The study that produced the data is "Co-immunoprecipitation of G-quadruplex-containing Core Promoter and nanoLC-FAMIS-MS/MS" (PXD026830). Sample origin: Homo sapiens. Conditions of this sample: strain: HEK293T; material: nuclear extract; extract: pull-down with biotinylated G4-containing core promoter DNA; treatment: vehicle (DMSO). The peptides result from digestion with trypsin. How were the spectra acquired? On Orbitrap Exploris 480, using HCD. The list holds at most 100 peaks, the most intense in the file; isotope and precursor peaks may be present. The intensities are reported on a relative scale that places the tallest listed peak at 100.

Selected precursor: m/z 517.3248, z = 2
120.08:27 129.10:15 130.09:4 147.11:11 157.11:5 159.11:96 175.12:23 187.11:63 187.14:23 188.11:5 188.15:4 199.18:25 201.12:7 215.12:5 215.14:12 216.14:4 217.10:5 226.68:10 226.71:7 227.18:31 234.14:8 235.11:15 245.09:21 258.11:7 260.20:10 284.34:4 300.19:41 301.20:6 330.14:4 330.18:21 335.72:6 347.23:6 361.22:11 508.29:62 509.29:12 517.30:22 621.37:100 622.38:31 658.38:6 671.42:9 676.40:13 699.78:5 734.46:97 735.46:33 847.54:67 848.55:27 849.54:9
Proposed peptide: SVILIFSVR (confident)
Formula: C49H84N12O12
Calculated mass: 1032.6332 Da
Backbone bonds with an ion: 6 of 8
Protein: YTH domain-containing protein 1 (YTHDC1, Q96MU7)
Taxon: Homo sapiens
Precursor neutral mass: 1032.635 Da
Order taken from the database: S1-V2, S7-V8
Identified fragments:
mz,ion
175.12,y1 +R
361.22,y3 +SV
508.29,y4 +F
621.37,y5 +I
734.46,y6 +L
847.54,y7 +I
187.11,b2 +SV
300.19,b3 +I
159.11,a2
199.18,internal IL-28
217.10,internal FS-18
227.18,internal IL
235.11,internal FS
120.08,F immonium
188.11,b2 13C
301.20,b3 13C
509.29,y4 13C
622.38,y5 13C
735.46,y6 13C
848.55,y7 13C